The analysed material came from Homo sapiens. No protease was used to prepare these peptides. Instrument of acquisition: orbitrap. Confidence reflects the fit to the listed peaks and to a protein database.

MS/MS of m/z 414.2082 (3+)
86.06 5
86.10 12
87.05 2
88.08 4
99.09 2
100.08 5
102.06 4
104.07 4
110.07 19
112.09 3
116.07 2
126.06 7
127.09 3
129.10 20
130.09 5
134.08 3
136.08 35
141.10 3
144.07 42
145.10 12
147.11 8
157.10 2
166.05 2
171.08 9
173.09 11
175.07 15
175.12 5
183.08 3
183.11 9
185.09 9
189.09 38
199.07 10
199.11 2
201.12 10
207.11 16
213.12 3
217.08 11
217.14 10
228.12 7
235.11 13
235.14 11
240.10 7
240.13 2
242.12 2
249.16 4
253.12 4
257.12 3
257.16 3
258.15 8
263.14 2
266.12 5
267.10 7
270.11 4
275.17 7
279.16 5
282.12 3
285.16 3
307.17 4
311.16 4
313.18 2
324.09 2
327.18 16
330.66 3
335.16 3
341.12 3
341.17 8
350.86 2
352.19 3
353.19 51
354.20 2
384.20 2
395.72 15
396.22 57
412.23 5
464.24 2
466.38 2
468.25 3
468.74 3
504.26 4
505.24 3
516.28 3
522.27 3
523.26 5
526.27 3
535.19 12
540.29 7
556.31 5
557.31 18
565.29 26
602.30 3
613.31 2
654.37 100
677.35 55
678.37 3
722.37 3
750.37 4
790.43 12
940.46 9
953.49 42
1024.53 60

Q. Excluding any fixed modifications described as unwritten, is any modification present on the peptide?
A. The answer is no.

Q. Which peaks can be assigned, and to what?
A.
86.10  imm(L/I)
110.07  imm(H)
129.10  y(1)-H2O
130.09  y(1)-NH3
136.08  imm(Y)
147.11  y(1)
189.09  a(2)
199.07  b(2)-H2O
217.08  b(2)
257.16  y(2)-H2O
258.15  y(2)-NH3
270.11  b(3)-H2O
275.17  y(2)
330.66  y(5)-NH3²⁺
395.72  y(6)²⁺
412.23  y(3)
468.74  y(7)-NH3²⁺
504.26  y(8)-NH3²⁺
523.26  y(4)-NH3
540.29  y(4)
677.35  y(5)
790.43  y(6)
953.49  y(7)
1024.53  y(8)

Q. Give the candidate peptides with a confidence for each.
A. DTAYLHQHQK - firm